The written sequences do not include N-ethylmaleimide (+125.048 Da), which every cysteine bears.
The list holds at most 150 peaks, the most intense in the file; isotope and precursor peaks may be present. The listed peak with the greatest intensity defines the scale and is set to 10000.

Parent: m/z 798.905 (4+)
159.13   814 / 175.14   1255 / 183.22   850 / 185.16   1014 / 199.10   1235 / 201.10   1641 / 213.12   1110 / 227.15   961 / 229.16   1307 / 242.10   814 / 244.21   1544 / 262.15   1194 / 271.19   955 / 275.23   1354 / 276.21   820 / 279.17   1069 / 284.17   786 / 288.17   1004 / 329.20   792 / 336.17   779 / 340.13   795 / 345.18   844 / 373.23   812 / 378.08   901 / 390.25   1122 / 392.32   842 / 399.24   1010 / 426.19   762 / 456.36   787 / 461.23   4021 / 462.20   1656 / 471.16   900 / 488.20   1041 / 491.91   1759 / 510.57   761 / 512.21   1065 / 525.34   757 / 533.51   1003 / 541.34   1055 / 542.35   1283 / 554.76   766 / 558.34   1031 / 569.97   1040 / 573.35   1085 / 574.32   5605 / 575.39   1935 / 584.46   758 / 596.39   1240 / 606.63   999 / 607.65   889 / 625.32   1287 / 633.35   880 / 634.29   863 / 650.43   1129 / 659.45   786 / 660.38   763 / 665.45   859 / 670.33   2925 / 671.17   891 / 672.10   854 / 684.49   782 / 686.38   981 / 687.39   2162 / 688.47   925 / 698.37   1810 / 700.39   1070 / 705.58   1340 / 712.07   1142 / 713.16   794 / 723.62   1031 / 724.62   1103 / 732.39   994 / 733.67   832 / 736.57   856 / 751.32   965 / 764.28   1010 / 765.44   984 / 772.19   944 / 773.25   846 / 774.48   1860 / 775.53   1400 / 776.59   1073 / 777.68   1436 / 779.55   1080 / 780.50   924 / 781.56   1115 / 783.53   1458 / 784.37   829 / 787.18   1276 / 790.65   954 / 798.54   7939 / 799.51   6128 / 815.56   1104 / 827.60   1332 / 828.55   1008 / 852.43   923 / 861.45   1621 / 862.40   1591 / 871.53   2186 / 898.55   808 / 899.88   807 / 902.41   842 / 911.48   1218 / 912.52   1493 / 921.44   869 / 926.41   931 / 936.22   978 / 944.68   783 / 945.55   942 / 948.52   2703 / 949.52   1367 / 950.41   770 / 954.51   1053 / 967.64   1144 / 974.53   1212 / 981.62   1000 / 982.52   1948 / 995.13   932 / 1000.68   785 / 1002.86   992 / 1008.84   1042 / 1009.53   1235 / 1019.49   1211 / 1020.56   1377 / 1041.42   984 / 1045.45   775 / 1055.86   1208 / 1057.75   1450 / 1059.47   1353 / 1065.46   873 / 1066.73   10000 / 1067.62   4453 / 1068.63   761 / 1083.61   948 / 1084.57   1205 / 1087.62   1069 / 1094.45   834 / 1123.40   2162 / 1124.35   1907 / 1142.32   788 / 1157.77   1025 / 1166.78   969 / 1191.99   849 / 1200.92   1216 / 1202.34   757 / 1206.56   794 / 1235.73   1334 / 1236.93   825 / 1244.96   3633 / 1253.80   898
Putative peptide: (ac)-RQVEDLQATFSSIHSFQDLSSSILAQSR 80%
Matched peaks:
1066.73	b18++
574.32	y5
461.23	y4
670.33	b5
948.52	y9
871.53	b15++
687.39	y6
982.52	b8
575.39	y5 isotope
774.48	y7
491.91	b8++
462.20	y4 isotope
861.45	y8
949.52	y9 isotope
175.14	y1
199.10	b1
911.48	b7
262.15	y2
390.25	y3
1166.78	b20++
1083.61	b9
688.47	y6 isotope
671.17	b5 isotope
392.32	b6++
373.23	y3-NH3
456.36	b7++
659.45	b11++
426.19	b3

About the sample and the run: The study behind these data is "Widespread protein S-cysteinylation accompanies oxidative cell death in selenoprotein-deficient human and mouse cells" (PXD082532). Species listed for the study: Homo sapiens and Mus musculus. The study asks whether disrupting selenocysteine metabolism upstream of GPX4 drives oxidative cell death, measuring protein S-cysteinylation. PSTK-knockout human HT-1080 cells and Txnrd1-knockout mouse Pfa1 cells were treated with or without buthionine sulfoximine to deplete glutathione, in the presence of liproxstatin-1, and cysteinylated, NEM-capped and unmodified cysteines were quantified in the same run. Recorded for this sample: extract: in-gel tryptic digest. Protease used: trypsin. Fragment spectra were generated by HCD and measured on Orbitrap Fusion Lumos. Fragments were measured at unit resolution, so match them within 0.5 m/z.